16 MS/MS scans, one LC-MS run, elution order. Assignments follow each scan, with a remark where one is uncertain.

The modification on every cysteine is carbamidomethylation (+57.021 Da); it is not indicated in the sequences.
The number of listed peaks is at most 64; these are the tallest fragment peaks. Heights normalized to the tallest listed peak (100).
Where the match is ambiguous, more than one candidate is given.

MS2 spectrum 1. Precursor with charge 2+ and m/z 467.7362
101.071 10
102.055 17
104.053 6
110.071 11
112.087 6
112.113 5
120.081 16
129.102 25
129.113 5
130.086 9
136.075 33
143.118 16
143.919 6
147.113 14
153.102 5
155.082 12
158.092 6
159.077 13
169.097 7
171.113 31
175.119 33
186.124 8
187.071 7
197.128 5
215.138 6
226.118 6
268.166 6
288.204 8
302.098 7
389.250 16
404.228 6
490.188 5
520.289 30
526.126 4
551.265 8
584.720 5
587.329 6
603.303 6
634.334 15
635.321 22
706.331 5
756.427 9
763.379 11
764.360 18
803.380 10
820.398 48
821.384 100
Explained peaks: y1 at 175.119; y2 at 288.204; y3 at 389.250; y4 at 520.289; y5 at 635.321; y6 at 764.360; y7 at 821.384; b2 at 171.113; y1-NH3 at 158.092; y7-H2O at 803.380; b2-H2O at 153.102; a2 at 143.118; int(GE-CO) at 159.077; int(GE) at 187.071; int(TI-H2O) at 197.128; int(TI) at 215.138; int(GEN[+0.9840]) at 302.098; E immonium at 102.055; M immonium at 104.053; R-NH3 immonium at 112.087; R immonium at 129.113
Top hit: IGEN[+0.9840]MTIR 0.95

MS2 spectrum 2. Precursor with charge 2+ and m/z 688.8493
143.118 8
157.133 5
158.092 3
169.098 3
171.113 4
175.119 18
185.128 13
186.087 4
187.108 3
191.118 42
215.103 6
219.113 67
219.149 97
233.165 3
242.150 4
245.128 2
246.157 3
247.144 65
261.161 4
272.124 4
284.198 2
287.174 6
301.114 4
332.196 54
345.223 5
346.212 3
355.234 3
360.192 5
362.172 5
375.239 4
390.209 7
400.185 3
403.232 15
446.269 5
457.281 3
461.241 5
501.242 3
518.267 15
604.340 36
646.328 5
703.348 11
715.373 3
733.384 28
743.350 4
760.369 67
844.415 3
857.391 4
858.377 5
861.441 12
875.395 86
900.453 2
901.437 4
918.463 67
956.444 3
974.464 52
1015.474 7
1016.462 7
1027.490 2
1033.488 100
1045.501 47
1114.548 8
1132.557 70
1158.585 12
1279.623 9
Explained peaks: y1 at 175.119; y2 at 246.157; y4 at 390.209; y5 at 461.241; y6 at 518.267; y7 at 646.328; y8 at 703.348; y9 at 760.369; y10 at 875.395; y11 at 974.464; y12 at 1045.501; y13 at 1158.585; b2 at 219.113; b3 at 332.196; b4 at 403.232; y1-NH3 at 158.092; y6-NH3 at 501.242; y10-H2O at 857.391; y10-NH3 at 858.377; y11-H2O at 956.444; b12-NH3 at 1027.490; a2 at 191.118; a4 at 375.239; int(AV-CO) at 143.118; int(LA-CO) at 157.133; int(AV) at 171.113; int(LA) at 185.128; int(GQ) at 186.087; int(VN[+0.9840]-CO) at 187.108; int(VN[+0.9840]) at 215.103; int(FL-CO) at 233.165; int(FL) at 261.161; int(VN[+0.9840]G) at 272.124; int(LAV) at 284.198
Top hit: AFLAVN[+0.9840]GGQGAGSAR 0.99

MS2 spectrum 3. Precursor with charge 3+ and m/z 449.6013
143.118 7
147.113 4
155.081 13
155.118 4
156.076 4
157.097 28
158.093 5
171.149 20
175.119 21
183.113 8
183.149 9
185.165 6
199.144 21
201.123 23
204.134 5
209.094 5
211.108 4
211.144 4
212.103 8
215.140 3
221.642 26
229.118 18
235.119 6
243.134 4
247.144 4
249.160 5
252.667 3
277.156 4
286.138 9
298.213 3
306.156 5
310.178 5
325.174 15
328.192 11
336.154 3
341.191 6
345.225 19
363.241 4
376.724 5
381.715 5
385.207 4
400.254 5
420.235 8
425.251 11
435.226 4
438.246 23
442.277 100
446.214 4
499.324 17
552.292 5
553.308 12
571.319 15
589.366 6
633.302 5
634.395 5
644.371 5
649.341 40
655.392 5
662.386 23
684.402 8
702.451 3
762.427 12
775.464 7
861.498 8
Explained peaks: y1 at 175.119; y3 at 345.225; y4 at 442.277; y4²⁺ at 221.642; y5 at 571.319; y6 at 684.402; b5 at 499.324; b6 at 662.386; b7 at 775.464; y1-NH3 at 158.093; y4-NH3 at 425.251; y5-H2O at 553.308; y5-H2O²⁺ at 277.156; b2-NH3 at 211.144; b3-H2O²⁺ at 155.118; b6-H2O at 644.371; a6 at 634.395; int(PG) at 155.081; int(VV-CO) at 171.149; int(VT-H2O) at 183.113; int(VV) at 199.144; int(VT) at 201.123; int(LE-CO) at 215.140; int(LE) at 243.134; int(TAY) at 336.154; int(VTAY) at 435.226
Top hit: KVVTAYLEPGLR via the M+1 peak 0.99

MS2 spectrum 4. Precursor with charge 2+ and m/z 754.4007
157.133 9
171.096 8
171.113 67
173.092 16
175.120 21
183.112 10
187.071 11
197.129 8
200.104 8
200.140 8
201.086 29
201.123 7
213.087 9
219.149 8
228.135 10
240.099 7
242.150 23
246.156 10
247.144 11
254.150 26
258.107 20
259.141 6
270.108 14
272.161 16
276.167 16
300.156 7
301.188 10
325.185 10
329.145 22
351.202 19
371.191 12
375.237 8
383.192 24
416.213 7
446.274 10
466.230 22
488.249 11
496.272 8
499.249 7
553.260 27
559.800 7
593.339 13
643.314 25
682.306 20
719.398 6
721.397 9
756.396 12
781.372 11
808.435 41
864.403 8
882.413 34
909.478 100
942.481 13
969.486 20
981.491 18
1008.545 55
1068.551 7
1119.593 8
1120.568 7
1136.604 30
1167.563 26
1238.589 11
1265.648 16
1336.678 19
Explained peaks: y1 at 175.120; y2 at 276.167; y3 at 375.237; y4 at 446.274; y5 at 593.339; y6 at 721.397; y7 at 808.435; y8 at 909.478; y9 at 1008.545; y10 at 1136.604; y11 at 1265.648; y12 at 1336.678; b2 at 171.113; b3 at 242.150; b4 at 371.191; b5 at 499.249; y2-NH3 at 259.141; y10-NH3 at 1119.593; y10-H2O²⁺ at 559.800; int(AE-CO) at 173.092; int(VT-H2O) at 183.112; int(QV-CO) at 200.140; int(AE) at 201.086; int(VT) at 201.123; int(QV) at 228.135; int(EQ-H2O) at 240.099; int(AVT-H2O) at 254.150; int(EQ) at 258.107; int(AVT) at 272.161; int(VAE) at 300.156; int(AEQ) at 329.145; int(QVTS) at 416.213
Top hit: AVAEQVTSQFAVTR via the M+1 peak 0.99

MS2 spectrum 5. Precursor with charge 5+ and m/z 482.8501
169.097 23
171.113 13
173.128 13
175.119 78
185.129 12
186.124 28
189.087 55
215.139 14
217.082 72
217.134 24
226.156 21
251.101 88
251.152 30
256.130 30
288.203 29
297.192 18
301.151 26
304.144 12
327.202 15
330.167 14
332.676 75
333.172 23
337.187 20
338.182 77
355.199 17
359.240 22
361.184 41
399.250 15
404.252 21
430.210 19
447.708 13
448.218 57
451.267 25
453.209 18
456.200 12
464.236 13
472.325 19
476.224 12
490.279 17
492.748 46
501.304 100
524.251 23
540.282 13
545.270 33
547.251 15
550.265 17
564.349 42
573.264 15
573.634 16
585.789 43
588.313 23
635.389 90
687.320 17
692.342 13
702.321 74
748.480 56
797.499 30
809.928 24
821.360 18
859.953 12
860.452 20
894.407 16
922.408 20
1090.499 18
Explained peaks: y4 at 404.252; y5 at 501.304; y5²⁺ at 251.152; y8 at 797.499; y8²⁺ at 399.250; y15²⁺ at 859.953; y15³⁺ at 573.634; b4 at 448.218; b5 at 545.270; b6 at 692.342; b4-H2O at 430.210; b10-H2O at 1090.499; y15²⁺ iso1 at 860.452
Top hit: FGKDPFTGEERW[+15.9949]FPAKPASVK 0.35

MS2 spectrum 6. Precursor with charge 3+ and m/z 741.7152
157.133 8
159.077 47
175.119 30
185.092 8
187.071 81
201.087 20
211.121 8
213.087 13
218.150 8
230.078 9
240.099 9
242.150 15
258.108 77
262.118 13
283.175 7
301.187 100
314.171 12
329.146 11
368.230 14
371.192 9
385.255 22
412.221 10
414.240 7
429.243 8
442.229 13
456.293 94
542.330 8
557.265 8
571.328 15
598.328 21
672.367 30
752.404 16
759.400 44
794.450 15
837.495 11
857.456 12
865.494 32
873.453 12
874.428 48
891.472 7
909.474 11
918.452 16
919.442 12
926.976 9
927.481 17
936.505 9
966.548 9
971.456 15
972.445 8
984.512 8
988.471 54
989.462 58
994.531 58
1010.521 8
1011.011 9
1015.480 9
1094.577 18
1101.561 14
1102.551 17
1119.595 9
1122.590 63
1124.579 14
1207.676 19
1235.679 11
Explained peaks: y1 at 175.119; y3 at 385.255; y4 at 456.293; y5 at 571.328; y6 at 672.367; y7 at 759.400; y8 at 874.428; y9 at 988.471; y10 at 1101.561; y16²⁺ at 891.472; y17²⁺ at 926.976; b2 at 187.071; b3 at 258.108; b4 at 371.192; b5 at 442.229; b6 at 598.328; b8 at 794.450; b9 at 865.494; b10 at 994.531; b11 at 1122.590; b12 at 1235.679; y3-NH3 at 368.230; y19-NH3²⁺ at 1010.521; b3-H2O at 240.099; a2 at 159.077; a9 at 837.495; a12 at 1207.676; int(AE) at 201.087; int(NN[+0.9840]) at 230.078; int(QL) at 242.150; int(AEQ) at 329.146; y17²⁺ iso1 at 927.481
Top hit: DAALARPVAEQLNN[+0.9840]STDAPIR 0.95

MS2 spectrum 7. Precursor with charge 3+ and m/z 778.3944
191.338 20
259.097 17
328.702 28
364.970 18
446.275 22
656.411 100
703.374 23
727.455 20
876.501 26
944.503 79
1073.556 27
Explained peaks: y4 at 446.275; y6 at 656.411; y6²⁺ at 328.702; y7 at 727.455; y9 at 944.503; y10 at 1073.556
Top hit: AGQPAHVIVSN[+0.9840]NAEGCAPLSIAR 0.30; or AGQPAHVIVSNN[+0.9840]AEGCAPLSIAR 0.20; or AGQ[+0.9840]PAHVIVSNNAEGCAPLSIAR 0.10

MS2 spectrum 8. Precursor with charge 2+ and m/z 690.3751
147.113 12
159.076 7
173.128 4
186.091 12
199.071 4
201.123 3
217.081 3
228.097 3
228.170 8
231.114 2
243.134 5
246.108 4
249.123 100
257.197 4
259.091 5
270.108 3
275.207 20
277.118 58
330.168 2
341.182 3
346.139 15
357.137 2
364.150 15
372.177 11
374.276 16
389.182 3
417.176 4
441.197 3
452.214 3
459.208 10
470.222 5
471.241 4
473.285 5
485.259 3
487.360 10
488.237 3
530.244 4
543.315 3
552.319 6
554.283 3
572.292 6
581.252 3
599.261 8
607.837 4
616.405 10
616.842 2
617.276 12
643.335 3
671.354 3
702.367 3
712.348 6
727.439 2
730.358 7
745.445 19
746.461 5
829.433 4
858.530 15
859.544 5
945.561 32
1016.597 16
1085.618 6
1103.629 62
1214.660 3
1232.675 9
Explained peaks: y1 at 147.113; y2 at 275.207; y3 at 374.276; y4 at 487.360; y5 at 616.405; y6 at 745.445; y7 at 858.530; y8 at 945.561; y8²⁺ at 473.285; y9 at 1016.597; y10 at 1103.629; y10²⁺ at 552.319; y11 at 1232.675; y11²⁺ at 616.842; b2 at 277.118; b3 at 364.150; y2-H2O at 257.197; y6-H2O at 727.439; y10-H2O at 1085.618; y10-H2O²⁺ at 543.315; y11-H2O at 1214.660; y11-H2O²⁺ at 607.837; b3-H2O at 346.139; b4-H2O at 417.176; a2 at 249.123; int(SA) at 159.076; int(SL-CO) at 173.128; int(ES-H2O) at 199.071; int(SL) at 201.123; int(ES) at 217.081; int(SAS-H2O) at 228.097; int(VK) at 228.170; int(LE) at 243.134; int(SAS) at 246.108; int(EE) at 259.091; int(SLE) at 330.168; int(LEE) at 372.177; int(SLEE) at 459.208; int(LEEI) at 485.259
Top hit: FESASLEEIVKK 0.99

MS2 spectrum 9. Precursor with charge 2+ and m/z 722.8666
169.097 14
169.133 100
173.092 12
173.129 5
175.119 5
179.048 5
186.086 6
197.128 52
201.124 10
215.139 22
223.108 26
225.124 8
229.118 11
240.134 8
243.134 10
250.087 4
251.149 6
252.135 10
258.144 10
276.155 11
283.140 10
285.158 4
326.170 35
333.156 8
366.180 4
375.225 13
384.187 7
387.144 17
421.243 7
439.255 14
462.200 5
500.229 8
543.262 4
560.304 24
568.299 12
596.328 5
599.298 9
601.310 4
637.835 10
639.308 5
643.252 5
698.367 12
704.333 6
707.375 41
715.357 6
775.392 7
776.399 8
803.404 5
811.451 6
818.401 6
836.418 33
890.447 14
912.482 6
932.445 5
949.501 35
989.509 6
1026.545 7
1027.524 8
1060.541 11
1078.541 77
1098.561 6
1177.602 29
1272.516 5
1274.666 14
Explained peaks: y1 at 179.048; y2 at 250.087; y3 at 387.144; y4 at 500.229; y5 at 599.298; y6 at 698.367; y7 at 811.451; y9 at 1026.545; y11-NH3 at 1177.602; a2 at 223.108
Top hit: SYPANTIVVLHAC 0.90

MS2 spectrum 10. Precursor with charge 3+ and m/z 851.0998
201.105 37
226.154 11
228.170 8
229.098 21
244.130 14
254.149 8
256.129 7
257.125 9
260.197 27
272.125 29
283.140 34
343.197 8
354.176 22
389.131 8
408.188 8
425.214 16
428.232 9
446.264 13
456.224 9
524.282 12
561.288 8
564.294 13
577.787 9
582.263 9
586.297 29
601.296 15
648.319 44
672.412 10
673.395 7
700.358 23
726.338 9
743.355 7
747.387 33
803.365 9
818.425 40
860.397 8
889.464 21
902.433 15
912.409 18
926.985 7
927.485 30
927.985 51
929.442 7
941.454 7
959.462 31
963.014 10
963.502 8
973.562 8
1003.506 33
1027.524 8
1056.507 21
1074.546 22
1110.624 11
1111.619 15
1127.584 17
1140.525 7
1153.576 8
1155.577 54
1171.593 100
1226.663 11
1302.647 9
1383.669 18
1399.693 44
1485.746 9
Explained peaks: y6 at 672.412; y9 at 973.562; y10 at 1110.624; y17²⁺ at 926.985; b3 at 272.125; a3 at 244.130; y10 iso1 at 1111.619
Top hit: N[+0.9840]GVVEGAAPGTICVDHSTISPIVTR 0.50

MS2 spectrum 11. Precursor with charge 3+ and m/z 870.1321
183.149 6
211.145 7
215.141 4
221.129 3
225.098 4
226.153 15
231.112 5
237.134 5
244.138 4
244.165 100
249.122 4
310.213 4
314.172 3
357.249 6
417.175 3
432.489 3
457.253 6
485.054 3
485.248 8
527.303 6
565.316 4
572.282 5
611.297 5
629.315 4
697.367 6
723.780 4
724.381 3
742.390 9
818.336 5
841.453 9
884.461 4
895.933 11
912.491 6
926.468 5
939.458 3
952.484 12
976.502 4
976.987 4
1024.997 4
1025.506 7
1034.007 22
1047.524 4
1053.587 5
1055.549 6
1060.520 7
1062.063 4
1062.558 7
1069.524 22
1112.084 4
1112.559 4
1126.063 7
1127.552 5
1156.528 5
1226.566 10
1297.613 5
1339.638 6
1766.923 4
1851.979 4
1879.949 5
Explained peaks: y2 at 244.165; y3 at 357.249; y16 at 1766.923; y20²⁺ at 1062.063; b2 at 249.122; b4 at 485.248; b5 at 572.282; b7 at 742.390; b8 at 841.453; b9 at 912.491; b18²⁺ at 976.502; b19²⁺ at 1034.007; b20²⁺ at 1069.524; b21²⁺ at 1126.063; y2-H2O at 226.153; b2-H2O at 231.112; b6-H2O at 611.297; b7-H2O at 724.381; b19-H2O²⁺ at 1024.997; b19-NH3²⁺ at 1025.506; b20-H2O²⁺ at 1060.520; a2 at 221.129; a4 at 457.253; int(PL-CO) at 183.149; int(PL) at 211.145; int(HS) at 225.098; int(VH) at 237.134; y20²⁺ iso1 at 1062.558
Top hit: FTVHSGLVAPLDRENVDTDAIIPK via the M+1 peak 0.99

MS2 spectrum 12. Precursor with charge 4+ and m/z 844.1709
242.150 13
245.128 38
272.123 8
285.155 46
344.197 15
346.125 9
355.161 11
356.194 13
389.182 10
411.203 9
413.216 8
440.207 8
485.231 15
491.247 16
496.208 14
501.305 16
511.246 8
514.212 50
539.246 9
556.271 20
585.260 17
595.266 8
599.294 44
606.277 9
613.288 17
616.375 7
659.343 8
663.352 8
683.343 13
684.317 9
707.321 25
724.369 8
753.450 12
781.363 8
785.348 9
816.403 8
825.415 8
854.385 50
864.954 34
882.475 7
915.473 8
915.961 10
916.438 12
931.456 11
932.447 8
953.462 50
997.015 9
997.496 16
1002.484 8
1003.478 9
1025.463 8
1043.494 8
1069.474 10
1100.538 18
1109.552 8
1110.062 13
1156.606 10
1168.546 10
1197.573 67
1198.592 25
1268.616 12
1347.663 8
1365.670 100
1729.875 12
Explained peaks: y5 at 616.375; y6 at 753.450; y9 at 1156.606; y13²⁺ at 816.403; y14²⁺ at 864.954; y15²⁺ at 915.473; y16²⁺ at 997.015; y18²⁺ at 1109.552; b2 at 242.150; b9 at 1043.494; y18-H2O²⁺ at 1100.538; b3-NH3 at 411.203; b9-H2O at 1025.463; y18²⁺ iso1 at 1110.062
Top hit: QIWLQN[+0.9840]GSDIPQYTPEQFAQFQHAEIKR 0.80

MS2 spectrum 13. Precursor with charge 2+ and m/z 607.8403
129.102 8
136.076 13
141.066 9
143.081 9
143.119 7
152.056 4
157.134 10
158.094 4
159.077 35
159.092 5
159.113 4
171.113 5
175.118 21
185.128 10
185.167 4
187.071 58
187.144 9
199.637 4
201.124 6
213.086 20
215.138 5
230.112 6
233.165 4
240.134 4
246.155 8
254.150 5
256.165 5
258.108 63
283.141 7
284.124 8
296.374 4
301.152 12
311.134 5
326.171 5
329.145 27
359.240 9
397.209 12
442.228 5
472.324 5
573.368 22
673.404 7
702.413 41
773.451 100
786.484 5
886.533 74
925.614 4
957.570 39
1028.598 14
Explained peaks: y1 at 175.118; y2 at 246.155; y3 at 359.240; y4 at 472.324; y5 at 573.368; y6 at 702.413; y7 at 773.451; y8 at 886.533; y9 at 957.570; y10 at 1028.598; b2 at 187.071; b3 at 258.108; b4 at 329.145; b5 at 442.228; y1-NH3 at 158.094; b4-H2O at 311.134; a2 at 159.077; a3 at 230.112; a4 at 301.152; int(AA) at 143.081; int(AL-CO) at 157.134; int(AL) at 185.128; int(TL-CO) at 187.144; int(TL) at 215.138; int(AAL) at 256.165
Top hit: N[+0.9840]AAALAETLIAR 0.98

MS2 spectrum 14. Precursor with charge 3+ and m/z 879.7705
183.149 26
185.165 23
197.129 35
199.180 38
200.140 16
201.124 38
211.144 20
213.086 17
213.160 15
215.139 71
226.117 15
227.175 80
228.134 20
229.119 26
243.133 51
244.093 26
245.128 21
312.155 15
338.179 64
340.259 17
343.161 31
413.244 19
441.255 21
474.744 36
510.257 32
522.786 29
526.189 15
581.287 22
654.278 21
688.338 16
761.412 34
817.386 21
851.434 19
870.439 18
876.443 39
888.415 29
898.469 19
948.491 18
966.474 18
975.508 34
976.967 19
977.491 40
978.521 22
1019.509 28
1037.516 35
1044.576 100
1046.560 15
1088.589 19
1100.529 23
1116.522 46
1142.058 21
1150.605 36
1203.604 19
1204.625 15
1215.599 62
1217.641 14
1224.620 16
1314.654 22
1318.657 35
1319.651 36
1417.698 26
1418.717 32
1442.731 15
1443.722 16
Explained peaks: y6 at 688.338; y7 at 817.386; y8 at 888.415; y10 at 1116.522; y11 at 1215.599; y12 at 1314.654; y18²⁺ at 976.967; b2 at 243.133; b18²⁺ at 975.508; b18-H2O²⁺ at 966.474; a2 at 215.139
Top hit: ELLSEILSDEGHVVEVAEN[+0.9840]AQQAR 0.55; or ELLSEILSDEGHVVEVAENAQ[+0.9840]QAR 0.15; or ELLSEILSDEGHVVEVAENAQQ[+0.9840]AR 0.15
Localization is not certain.

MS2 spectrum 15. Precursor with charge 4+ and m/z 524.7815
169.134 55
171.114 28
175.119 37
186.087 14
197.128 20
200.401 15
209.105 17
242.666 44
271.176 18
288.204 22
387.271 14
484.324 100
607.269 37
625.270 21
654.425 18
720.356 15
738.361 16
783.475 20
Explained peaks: y1 at 175.119; y2 at 288.204; y3 at 387.271; y4 at 484.324; y4²⁺ at 242.666; y6 at 654.425; y7 at 783.475; b2 at 209.105; b5 at 625.270; b6 at 738.361; y2-NH3 at 271.176; b5-H2O at 607.269; b6-H2O at 720.356; int(PV-CO) at 169.134; int(GL) at 171.114; int(AN) at 186.087; int(PV) at 197.128
Top hit: AHWETIFANELEGLPVLR via the M+1 peak 0.99

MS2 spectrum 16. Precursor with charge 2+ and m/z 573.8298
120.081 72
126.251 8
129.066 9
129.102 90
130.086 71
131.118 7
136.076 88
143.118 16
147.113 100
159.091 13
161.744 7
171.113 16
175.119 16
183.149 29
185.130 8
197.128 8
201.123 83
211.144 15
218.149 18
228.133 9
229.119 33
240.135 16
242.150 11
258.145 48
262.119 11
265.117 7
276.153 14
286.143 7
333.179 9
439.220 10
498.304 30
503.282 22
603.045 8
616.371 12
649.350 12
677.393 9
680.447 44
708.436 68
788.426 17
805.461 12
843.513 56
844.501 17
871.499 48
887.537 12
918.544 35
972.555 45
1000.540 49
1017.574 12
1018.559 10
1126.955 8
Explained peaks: y1 at 147.113; y2 at 276.153; y3 at 439.220; y5 at 649.350; y6 at 805.461; y7 at 918.544; b2 at 229.119; b4 at 498.304; b6 at 708.436; b7 at 871.499; b8 at 1000.540; y1-H2O at 129.102; y1-NH3 at 130.086; y2-H2O at 258.145; y6-NH3 at 788.426; a2 at 201.123; a6 at 680.447; a7 at 843.513; a8 at 972.555; int(PI-CO) at 183.149; int(PI) at 211.144; Y immonium at 136.076
Top hit: DLLRPIYEK 0.99

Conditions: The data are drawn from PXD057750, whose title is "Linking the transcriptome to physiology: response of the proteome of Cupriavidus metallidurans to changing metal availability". The sample material stems from Cupriavidus metallidurans CH34. Cleavage enzyme: trypsin. MS instrument: Orbitrap Exploris 480 | fragmentation: HCD.